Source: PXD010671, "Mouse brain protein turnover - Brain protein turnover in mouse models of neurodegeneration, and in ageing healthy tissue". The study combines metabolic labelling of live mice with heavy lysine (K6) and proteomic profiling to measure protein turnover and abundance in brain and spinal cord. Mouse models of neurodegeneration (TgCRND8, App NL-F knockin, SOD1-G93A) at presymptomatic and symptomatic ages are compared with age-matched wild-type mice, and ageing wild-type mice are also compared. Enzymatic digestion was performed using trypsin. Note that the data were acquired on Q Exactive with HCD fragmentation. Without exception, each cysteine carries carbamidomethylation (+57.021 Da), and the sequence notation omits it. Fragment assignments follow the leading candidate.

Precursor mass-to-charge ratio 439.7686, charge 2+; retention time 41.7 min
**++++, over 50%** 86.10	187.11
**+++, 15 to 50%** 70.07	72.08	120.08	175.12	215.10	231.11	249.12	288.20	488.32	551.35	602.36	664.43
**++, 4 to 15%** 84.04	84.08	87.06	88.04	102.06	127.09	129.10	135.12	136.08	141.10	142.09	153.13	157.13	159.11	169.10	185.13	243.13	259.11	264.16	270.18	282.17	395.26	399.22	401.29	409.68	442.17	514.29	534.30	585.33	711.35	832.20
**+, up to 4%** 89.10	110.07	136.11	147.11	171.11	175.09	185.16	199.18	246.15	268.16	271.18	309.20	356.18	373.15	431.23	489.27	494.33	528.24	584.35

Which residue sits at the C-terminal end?
K, lysine.

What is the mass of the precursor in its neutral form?
By the relation M = (m/z − 1.00728) × 2, M is 877.523 Da.

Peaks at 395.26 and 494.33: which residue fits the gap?
The observed gap, 99.07, agrees with the residue mass of valine (V), 99.07.

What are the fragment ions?
  187.11 a2
  86.10 Imm-L/I
  664.43 y6
  551.35 y5
  215.10 b2
  72.08 Imm-V
  270.18 int(VIG)
  395.26 y3
  282.17 y2
  153.13 y1
  264.16 y2-H2O
  102.06 Imm-E
  399.22 int(GVLE)
  243.13 int(LE)
  84.04 Imm-E-H2O
  135.12 y1-H2O
  88.04 a1
  494.33 y4
  136.11 y1-NH3
  171.11 int(IG)

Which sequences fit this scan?
DVIGVLEK(+6.02)
Estimated probability: 99%

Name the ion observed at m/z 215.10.
The peak at m/z 215.10 comes from b2, that is, the first 2 residues (DV), charge 1+.

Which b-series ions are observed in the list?
b2.